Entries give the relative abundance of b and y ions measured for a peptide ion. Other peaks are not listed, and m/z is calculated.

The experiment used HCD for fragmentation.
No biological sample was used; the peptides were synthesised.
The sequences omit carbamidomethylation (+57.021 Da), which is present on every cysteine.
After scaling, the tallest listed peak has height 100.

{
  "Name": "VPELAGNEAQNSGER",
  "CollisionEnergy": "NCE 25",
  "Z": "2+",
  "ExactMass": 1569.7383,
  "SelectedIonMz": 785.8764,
  "msms": [[175.119,4,"y1"],[197.128,8,"b2"],[326.171,16,"b3"],[361.183,4,"y3"],[439.255,13,"b4"],[448.215,5,"y4"],[510.292,18,"b5"],[562.258,8,"y5"],[566.753,2,"y11++"],[567.314,4,"b6"],[623.295,7,"y12++"],[681.357,3,"b7"],[687.816,5,"y13++"],[690.317,9,"y6"],[736.342,100,"y14++"],[761.354,17,"y7"],[810.399,5,"b8"],[881.436,3,"b9"],[890.396,10,"y8"],[1004.439,10,"y9"],[1009.495,3,"b10"],[1061.461,47,"y10"],[1123.538,2,"b11"],[1132.498,37,"y11"],[1245.582,16,"y12"],[1374.624,12,"y13"],[1396.634,1,"b14"],[1471.677,2,"y14"]]
}

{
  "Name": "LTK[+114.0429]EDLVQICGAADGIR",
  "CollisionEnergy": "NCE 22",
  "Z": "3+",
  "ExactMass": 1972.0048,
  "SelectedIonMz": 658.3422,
  "msms": [[175.119,4,"y1"],[215.139,6,"b2"],[288.203,1,"y2"],[345.224,12,"y3"],[407.719,2,"b6++"],[410.193,36,"y8++"],[457.253,13,"b7++"],[460.251,10,"y4"],[466.735,28,"y9++"],[521.282,44,"b8++"],[530.764,24,"y10++"],[531.289,28,"y5"],[577.824,20,"b9++"],[580.298,6,"y11++"],[586.320,6,"b4"],[602.326,14,"y6"],[657.840,8,"b10++"],[659.347,100,"y7"],[686.350,3,"b11++"],[701.346,6,"b5"],[721.869,3,"b12++"],[757.388,2,"b13++"],[814.430,29,"b6"],[819.378,99,"y8"],[879.944,10,"y15++"],[913.499,36,"b7"],[930.468,3,"y16++"],[932.462,45,"y9"],[1041.557,40,"b8"],[1060.520,13,"y10"],[1154.642,12,"b9"]]
}

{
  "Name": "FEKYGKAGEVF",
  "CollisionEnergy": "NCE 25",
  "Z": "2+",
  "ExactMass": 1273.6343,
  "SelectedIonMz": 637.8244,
  "msms": [[166.086,18,"y1"],[265.155,19,"y2"],[277.118,40,"b2"],[405.213,14,"b3"],[451.219,1,"y4"],[499.769,98,"y9++"],[505.751,18,"b9++"],[522.256,2,"y5"],[555.285,100,"b10++"],[564.290,23,"y10++"],[568.277,22,"b4"],[625.298,4,"b5"],[650.351,5,"y6"],[707.372,33,"y7"],[753.393,5,"b6"],[824.430,3,"b7"],[870.436,47,"y8"],[881.452,2,"b8"],[998.531,23,"y9"],[1010.494,11,"b9"],[1109.563,7,"b10"],[1127.573,2,"y10"]]
}

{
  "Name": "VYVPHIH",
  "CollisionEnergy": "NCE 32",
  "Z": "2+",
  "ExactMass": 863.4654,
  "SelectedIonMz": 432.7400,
  "msms": [[156.077,29,"y1"],[252.140,10,"y4++"],[263.139,73,"b2"],[269.161,51,"y2"],[301.674,3,"y5++"],[406.220,30,"y3"],[503.272,100,"y4"],[602.341,22,"y5"],[765.404,7,"y6"]]
}

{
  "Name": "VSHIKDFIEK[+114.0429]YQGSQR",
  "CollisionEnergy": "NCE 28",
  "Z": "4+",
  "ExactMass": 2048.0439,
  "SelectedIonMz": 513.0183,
  "msms": [[175.119,4,"y1"],[187.108,6,"b2"],[288.148,2,"y5++"],[303.178,3,"y2"],[324.167,10,"b3"],[340.690,6,"b6++"],[369.680,3,"y6++"],[390.210,15,"y3"],[414.224,6,"b7++"],[437.251,5,"b4"],[447.231,100,"y4"],[470.766,8,"b8++"],[490.749,10,"y7++"],[492.261,8,"b11+++"],[534.947,7,"b12+++"],[535.287,10,"b9++"],[555.270,9,"y8++"],[575.290,29,"y5"],[611.812,7,"y9++"],[621.655,12,"y14+++"],[650.666,16,"y15+++"],[656.356,5,"b10++"],[680.373,5,"b6"],[738.353,17,"y6"],[806.908,5,"y12++"],[827.441,6,"b7"]]
}

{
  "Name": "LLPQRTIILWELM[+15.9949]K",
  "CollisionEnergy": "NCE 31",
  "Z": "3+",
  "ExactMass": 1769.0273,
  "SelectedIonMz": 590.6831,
  "msms": [[147.113,5,"y1"],[227.175,20,"b2"],[294.148,7,"y2"],[355.221,15,"b6++"],[361.681,3,"y5++"],[407.232,9,"y3"],[411.763,9,"b7++"],[418.223,2,"y6++"],[468.305,1,"b8++"],[536.275,7,"y4"],[659.881,2,"y10++"],[709.436,15,"b6"],[722.354,20,"y5"],[723.911,3,"y11++"],[772.437,100,"y12++"],[822.520,14,"b7"],[828.979,2,"y13++"],[835.438,10,"y6"],[935.604,3,"b8"],[948.522,4,"y7"],[1048.688,2,"b9"]]
}

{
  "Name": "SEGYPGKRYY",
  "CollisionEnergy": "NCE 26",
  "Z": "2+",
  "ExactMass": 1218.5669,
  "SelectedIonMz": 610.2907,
  "msms": [[217.082,19,"b2"],[274.103,37,"b3"],[345.145,1,"y2"],[392.211,27,"y6++"],[437.167,9,"b4"],[473.743,6,"y7++"],[501.246,3,"y3"],[502.253,28,"y8++"],[519.754,3,"b9++"],[566.775,5,"y9++"],[629.341,2,"y4"],[686.362,7,"y5"],[783.415,100,"y6"],[946.478,2,"y7"],[1003.500,14,"y8"]]
}